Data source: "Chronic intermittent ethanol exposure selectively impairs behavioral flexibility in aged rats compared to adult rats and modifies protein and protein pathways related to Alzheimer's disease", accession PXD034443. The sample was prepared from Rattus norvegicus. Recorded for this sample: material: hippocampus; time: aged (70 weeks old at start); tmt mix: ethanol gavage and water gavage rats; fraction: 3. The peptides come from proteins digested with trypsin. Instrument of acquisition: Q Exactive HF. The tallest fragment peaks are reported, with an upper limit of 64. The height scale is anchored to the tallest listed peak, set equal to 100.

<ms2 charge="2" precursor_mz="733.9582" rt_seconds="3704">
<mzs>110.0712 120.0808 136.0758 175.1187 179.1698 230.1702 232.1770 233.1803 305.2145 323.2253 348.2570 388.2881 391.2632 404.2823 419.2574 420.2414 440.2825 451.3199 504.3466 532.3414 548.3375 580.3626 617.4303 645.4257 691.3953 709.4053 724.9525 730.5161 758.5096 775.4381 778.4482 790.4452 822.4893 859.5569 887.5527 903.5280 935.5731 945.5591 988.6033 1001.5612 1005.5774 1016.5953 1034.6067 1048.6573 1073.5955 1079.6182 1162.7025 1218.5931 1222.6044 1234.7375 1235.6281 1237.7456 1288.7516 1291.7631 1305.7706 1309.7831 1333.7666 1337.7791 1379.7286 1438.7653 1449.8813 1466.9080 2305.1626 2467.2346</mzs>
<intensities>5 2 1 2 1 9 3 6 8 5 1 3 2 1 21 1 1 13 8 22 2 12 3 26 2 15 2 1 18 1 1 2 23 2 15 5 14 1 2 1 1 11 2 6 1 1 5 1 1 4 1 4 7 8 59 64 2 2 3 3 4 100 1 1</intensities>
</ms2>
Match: (tmtpro)-NLLLEEK(tmtpro)
Reliability: 0.60
Alternative assignments: (tmtpro)-NILLEEK(tmtpro) - 0.10; (tmtpro)-NLILEEK(tmtpro) - 0.10; (tmtpro)-NIILEEK(tmtpro) - 0.10
I/L variants: identical fragment masses.
Peak assignments for the leading candidate: cleaved tag = 305.2145, a1+ = 391.2632, b1+ = 419.2574, y1+ = 451.3199, a2+ = 504.3466, b2+ = 532.3414, y2+ = 580.3626, a3+ = 617.4303, b3+ = 645.4257, y3-H2O+ = 691.3953, y3+ = 709.4053, prec-H2O++ = 724.9525, a4+ = 730.5161, b4+ = 758.5096, y4+ = 822.4893, a5+ = 859.5569, b5+ = 887.5527, y5+ = 935.5731, a6+ = 988.6033, b6+ = 1016.5953, y6+ = 1048.6573, prec+ = 1466.9080